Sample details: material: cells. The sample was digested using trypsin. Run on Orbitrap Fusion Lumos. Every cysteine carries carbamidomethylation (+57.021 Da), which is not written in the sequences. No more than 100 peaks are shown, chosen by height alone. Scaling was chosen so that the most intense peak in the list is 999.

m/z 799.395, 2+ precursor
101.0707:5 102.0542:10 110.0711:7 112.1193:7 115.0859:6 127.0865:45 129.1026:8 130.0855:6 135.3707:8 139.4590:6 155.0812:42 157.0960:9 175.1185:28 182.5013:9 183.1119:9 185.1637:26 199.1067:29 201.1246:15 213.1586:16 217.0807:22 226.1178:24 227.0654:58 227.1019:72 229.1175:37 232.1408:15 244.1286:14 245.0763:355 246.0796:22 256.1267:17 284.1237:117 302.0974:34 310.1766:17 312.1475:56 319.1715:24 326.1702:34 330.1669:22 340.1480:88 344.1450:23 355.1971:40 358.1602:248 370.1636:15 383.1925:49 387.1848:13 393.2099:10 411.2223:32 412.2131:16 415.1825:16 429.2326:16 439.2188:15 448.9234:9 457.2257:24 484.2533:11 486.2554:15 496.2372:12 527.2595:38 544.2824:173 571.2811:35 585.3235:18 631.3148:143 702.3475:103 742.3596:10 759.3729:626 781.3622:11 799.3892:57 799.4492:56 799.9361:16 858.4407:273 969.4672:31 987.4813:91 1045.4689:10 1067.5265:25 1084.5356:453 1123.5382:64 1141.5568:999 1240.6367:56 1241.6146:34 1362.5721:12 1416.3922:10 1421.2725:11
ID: EDLVGPEVGASPQSGR
Assignment confidence: 99%
Cleavages seen: 13 of 15
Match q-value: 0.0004
Neutral mass: 1596.775 Da
Residues whose order the peaks leave open: E1-D2, P12-Q13
Explained peaks:
101.0707	imm. Q
102.0542	a_1
127.0865	internal GP-CO
129.1026	internal VG-CO
155.0812	internal GP
157.0960	internal VG
175.1185	y_1
185.1637	internal LV-CO
199.1067	internal PE-CO
201.1246	internal DL-CO
213.1586	internal LV
217.0807	a_2
226.1178	internal PQ
227.0654	b_2-H2O
227.1019	internal PE
229.1175	internal DL
232.1408	y_2
245.0763	b_2
246.0796	b_2 isotope
256.1267	internal ASP
284.1237	internal GPE
319.1715	y_3
326.1702	internal PEV
330.1669	a_3
340.1480	b_3-H2O
358.1602	b_3
383.1925	internal VGPE
429.2326	a_4
439.2188	b_4-H2O
457.2257	b_4
496.2372	b_5-H2O
527.2595	y_5-NH3
544.2824	y_5
571.2811	y_12 2+
631.3148	y_6
702.3475	y_7
759.3729	y_8
799.3892	parent 2+
858.4407	y_9
969.4672	y_10-H2O
987.4813	y_10
1084.5356	y_11
1123.5382	y_12-H2O
1141.5568	y_12